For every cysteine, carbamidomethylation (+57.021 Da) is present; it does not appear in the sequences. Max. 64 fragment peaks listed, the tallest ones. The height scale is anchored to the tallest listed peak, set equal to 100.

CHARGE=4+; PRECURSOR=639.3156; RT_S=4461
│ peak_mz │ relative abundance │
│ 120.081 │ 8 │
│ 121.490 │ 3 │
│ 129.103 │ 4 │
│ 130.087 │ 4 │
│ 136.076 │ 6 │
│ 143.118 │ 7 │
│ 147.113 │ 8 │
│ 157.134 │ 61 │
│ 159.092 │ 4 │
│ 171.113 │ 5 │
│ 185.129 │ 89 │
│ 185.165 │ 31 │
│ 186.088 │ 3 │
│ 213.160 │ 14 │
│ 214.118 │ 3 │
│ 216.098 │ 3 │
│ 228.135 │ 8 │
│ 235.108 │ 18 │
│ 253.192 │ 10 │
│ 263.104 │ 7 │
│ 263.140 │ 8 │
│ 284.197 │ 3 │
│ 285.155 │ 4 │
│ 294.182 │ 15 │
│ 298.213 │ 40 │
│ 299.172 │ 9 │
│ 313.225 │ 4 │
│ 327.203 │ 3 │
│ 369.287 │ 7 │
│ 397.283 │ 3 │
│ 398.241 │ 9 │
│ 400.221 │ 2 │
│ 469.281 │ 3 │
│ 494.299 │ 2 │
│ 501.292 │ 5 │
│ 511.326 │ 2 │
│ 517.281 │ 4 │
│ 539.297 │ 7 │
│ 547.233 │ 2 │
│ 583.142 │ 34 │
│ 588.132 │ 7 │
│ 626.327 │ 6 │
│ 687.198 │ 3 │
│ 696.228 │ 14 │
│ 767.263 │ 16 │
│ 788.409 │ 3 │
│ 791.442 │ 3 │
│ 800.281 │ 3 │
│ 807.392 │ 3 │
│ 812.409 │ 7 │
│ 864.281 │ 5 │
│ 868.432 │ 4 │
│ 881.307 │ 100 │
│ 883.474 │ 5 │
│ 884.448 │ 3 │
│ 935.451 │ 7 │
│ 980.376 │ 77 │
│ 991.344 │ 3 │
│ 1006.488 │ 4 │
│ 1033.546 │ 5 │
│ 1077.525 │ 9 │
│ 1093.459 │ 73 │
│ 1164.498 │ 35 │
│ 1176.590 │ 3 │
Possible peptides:
- DFINTDIPHDVQYLAWSPTGHK 90%
Mods: none; Elemental formula: C117H168N30O35; Monoisotopic mass: 2553.2288 Da; Cleavages seen: 6 of 21; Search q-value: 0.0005; Protein's organism: Danio rerio; Measured neutral mass: 2553.233 Da
Peaks accounted for: 147.113 = y1 | 539.297 = y5 | 626.327 = y6 | 812.409 = y7 | 868.432 = y15++ | 263.104 = b2 | 129.103 = y1-H2O | 130.087 = y1-NH3 | 235.108 = a2 | 120.081 = immonium F | 136.076 = immonium Y | 159.092 = immonium W
Likely interfering peptide: VAGISGALAVAAGAYGAHGFR (3+), giving 171.113 = b2 | 228.135 = b3 | 807.392 = y7 | 935.451 = y9 | 1006.488 = y10 | 1077.525 = y11 | 1176.590 = y12

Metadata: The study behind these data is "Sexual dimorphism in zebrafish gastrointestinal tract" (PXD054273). The sample analysed here came from Danio rerio. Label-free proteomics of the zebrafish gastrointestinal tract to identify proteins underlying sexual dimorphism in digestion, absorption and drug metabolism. The proteins underwent trypsin digestion. Fragmentation by HCD; spectra measured on Q Exactive HF.